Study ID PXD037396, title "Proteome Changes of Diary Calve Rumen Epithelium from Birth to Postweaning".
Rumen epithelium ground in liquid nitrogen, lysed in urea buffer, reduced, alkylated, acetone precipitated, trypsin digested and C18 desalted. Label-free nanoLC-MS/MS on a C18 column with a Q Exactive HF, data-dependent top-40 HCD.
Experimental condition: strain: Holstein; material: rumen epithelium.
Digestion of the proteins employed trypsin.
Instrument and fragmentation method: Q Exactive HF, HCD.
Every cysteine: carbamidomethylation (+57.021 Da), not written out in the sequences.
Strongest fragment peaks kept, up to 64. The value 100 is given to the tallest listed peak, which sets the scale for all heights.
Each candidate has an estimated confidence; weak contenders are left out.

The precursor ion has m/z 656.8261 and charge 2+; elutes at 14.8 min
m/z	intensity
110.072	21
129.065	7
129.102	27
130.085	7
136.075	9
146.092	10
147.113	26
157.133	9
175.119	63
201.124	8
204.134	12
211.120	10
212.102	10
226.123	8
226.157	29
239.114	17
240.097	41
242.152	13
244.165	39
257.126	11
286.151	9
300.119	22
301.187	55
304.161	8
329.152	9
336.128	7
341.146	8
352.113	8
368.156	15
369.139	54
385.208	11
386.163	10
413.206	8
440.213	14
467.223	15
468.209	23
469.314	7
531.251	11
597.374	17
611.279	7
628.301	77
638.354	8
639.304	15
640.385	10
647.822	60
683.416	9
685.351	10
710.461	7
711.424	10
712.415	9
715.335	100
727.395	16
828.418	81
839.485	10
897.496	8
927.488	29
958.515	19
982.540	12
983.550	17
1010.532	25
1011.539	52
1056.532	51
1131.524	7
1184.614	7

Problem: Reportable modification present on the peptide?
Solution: Nope.

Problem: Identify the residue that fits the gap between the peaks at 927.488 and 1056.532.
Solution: For a gap of 129.044, the match is glutamate (E), with residue mass 129.043.

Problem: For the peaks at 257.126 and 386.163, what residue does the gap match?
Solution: The interval measures 129.037 and matches glutamate (E), residue mass 129.043.

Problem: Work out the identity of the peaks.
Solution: y1 175.119, y5 531.251, y6 628.301, y7 715.335, y8 828.418, y9 927.488, y10 1056.532, b2 257.126, b3 386.163, b6 685.351, y6-NH3 611.279, b2-H2O 239.114, b2-NH3 240.097, b3-H2O 368.156, b3-NH3 369.139, b4-H2O 467.223, b4-NH3 468.209, parent-H2O²⁺ 647.822, int(IS) 201.124, int(PSD) 300.119

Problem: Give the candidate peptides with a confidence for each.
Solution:
#1 QQEVISPGPSDR | firm